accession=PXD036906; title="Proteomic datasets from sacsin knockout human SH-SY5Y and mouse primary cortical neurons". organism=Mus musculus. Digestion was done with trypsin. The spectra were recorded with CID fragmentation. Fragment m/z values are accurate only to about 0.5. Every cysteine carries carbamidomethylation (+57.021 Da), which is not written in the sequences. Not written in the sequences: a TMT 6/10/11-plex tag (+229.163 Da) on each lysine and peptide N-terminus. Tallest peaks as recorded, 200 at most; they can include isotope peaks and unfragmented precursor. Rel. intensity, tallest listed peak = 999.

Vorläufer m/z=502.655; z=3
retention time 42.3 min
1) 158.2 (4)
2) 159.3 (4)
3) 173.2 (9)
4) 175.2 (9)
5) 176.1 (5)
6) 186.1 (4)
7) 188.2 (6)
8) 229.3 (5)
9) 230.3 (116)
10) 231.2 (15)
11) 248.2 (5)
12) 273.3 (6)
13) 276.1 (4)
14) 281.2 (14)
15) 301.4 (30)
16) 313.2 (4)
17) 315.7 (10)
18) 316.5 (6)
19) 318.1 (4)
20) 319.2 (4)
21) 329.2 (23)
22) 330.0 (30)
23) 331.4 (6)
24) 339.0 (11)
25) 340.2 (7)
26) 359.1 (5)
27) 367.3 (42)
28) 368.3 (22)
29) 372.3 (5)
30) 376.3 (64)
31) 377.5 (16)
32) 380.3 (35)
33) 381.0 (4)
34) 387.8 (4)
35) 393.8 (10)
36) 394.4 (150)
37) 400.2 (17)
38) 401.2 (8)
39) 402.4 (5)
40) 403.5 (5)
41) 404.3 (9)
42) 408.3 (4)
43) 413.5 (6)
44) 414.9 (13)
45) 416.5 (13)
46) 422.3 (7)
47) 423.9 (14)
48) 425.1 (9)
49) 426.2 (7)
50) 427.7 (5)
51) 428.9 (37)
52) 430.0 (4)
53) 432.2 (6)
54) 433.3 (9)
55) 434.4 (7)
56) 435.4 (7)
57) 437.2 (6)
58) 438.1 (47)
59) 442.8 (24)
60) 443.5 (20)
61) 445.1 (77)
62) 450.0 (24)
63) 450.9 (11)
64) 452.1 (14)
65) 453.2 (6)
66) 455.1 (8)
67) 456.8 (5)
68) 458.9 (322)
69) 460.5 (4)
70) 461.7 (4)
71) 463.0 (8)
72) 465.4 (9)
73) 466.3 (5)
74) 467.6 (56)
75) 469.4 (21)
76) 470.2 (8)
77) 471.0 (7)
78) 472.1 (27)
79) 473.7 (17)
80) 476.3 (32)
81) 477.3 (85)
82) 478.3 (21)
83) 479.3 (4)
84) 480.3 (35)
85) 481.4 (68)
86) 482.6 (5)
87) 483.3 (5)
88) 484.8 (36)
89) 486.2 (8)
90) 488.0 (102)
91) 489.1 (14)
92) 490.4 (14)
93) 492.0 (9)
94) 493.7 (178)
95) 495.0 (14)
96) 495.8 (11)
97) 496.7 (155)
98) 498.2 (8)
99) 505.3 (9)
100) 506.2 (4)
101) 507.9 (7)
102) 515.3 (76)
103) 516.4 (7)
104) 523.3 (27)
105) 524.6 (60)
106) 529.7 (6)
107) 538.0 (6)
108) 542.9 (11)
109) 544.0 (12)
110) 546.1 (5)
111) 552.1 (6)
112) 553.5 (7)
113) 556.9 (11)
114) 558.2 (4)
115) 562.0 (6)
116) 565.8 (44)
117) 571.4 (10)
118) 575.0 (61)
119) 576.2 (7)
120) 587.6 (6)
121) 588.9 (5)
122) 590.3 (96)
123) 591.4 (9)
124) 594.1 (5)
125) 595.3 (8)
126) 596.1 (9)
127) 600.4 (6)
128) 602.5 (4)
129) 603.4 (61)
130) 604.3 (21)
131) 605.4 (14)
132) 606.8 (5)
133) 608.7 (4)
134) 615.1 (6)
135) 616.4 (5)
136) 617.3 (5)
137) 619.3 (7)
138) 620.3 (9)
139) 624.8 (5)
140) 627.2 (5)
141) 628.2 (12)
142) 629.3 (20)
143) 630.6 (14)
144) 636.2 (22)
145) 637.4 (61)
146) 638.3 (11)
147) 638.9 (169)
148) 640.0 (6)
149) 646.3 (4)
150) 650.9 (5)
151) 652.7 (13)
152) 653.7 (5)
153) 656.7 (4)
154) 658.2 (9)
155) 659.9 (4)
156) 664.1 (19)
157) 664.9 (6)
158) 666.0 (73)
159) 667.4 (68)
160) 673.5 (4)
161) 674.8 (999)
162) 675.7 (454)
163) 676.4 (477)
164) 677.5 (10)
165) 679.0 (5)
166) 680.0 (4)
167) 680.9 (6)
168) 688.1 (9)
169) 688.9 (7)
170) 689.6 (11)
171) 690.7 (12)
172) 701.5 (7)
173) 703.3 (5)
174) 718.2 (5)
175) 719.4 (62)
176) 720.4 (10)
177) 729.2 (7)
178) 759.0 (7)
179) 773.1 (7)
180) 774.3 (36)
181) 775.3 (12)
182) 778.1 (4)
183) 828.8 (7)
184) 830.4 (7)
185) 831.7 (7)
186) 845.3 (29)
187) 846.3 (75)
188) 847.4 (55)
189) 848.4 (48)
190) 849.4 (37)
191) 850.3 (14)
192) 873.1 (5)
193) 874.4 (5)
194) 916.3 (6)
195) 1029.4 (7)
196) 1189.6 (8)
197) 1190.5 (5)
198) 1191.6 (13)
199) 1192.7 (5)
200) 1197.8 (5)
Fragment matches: y1 +K = 376.3, y2 +T = 477.3, y3 +I = 590.3, y4 +E = 719.4, y6(2+) +KE = 603.4, b3(2+) +AKE = 394.4, b4(2+) +E = 458.9, b5(2+) +I = 515.3, b6(2+) +T = 565.8, y2-18(2+) = 230.3, precursor-18(3+) = 496.7, y1 13C = 377.5, y2 13C = 478.3, y3 13C = 591.4, y4 13C = 720.4
Sequence: AKEEITK 99%
Molecular formula: C59[13C]12H123N12[15N]3O19
Calculated monoisotopic mass: 1504.9433 Da
Share of listed intensity explained: 21%
Backbone bonds with an ion: 5 of 6
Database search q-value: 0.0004
Protein match: Ubiquitin conjugation factor E4 A (Ube4a, E9Q735)
Location: 184-190
Species: Mus musculus
Residues the ladder does not order: K2-E3